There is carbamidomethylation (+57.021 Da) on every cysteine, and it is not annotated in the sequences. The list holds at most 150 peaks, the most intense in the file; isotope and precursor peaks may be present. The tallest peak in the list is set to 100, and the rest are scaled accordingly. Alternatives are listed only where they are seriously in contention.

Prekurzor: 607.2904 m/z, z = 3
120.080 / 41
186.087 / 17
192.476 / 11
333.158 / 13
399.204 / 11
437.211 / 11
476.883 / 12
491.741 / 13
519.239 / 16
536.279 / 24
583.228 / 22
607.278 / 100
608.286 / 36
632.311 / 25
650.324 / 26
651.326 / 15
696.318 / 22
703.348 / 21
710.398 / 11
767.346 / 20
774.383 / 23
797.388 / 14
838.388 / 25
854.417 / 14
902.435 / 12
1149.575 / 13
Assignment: EHGIVNFGQAALNM[Oxidation]M[Oxidation]R (confident)
PTMs: oxidation on M14 and oxidation on M15 | Calculated mass: 1818.8505 Da | Matched intensity: 57% | Bonds covered: 9 of 15 | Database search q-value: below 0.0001
Fragment ions:
Imm-F: 120.080
internal-GQ: 186.087
b7^2: 399.204
b4: 437.211
b9^2: 491.741
b5: 536.279
y4: 583.228
b6-H2O: 632.311
b6: 650.324
b6 M+1: 651.326
y5: 696.318
y6-CH4SO: 703.348
y6: 767.346
b7: 797.388
y7: 838.388
b8: 854.417

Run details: Sample: Caenorhabditis elegans. Recorded for this sample: material: embryos; treatment: heat stress (26 °C); extract: GFP-Trap immunoprecipitation. Digestion: trypsin. Fragmentation by HCD; spectra measured on Orbitrap Exploris 480.